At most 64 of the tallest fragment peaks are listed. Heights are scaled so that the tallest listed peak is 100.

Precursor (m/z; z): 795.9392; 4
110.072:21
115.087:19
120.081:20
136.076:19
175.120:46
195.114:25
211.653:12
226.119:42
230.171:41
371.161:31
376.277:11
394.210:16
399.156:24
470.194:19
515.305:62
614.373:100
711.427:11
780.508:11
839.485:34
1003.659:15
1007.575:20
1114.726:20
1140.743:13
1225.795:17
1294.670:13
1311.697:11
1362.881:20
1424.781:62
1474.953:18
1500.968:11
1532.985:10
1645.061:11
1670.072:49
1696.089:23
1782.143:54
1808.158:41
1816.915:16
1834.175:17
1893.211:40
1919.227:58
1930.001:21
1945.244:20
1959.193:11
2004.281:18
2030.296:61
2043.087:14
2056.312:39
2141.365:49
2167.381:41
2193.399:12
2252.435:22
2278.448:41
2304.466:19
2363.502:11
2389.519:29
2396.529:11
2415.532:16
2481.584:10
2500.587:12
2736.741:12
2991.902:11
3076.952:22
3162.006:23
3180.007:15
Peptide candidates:
1. [TMT6plex]-GLDVPQVSLIINYDLPNNRELYIHR 0.90
Formula: C141[13C]4H231N38[15N]O41 | Precursor error: -0.5 ppm | Matched intensity: 30% | Cleavages seen: 10 of 24 | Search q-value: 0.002 | Order not shown by the fragments: G1-D3, V7-L9, N12-D14, P16-H24
Marked peaks: 175.120 (y1) | 1311.697 (y10) | 1424.781 (y11) | 1816.915 (y14) | 1930.001 (y15) | 2043.087 (y16) | 515.305 (b3) | 614.373 (b4) | 711.427 (b5) | 839.485 (b6) | 1294.670 (y10-NH3) | 1007.575 (b8-H2O) | 110.072 (immonium H) | 136.076 (immonium Y) | 230.171 (whole tag)

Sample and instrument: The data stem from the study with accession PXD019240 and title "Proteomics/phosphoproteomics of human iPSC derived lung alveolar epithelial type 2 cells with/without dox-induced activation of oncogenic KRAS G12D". Sample source (organism): Homo sapiens. The sample: strain: iPSC line with NKX2-1 GFP and SFTPC tdTomato reporters; material: iPSC-derived alveolar epithelial type 2 cells; genotype: doxycycline-inducible KRAS G12D in AAVS1; extract: whole proteome; tmt mix: doxycycline vs vehicle. Cleaved with trypsin. What were the spectra measured on? Q Exactive HF-X. Peaks come from MaxQuant's processed lists, in which most multiply charged fragments are given as 1+.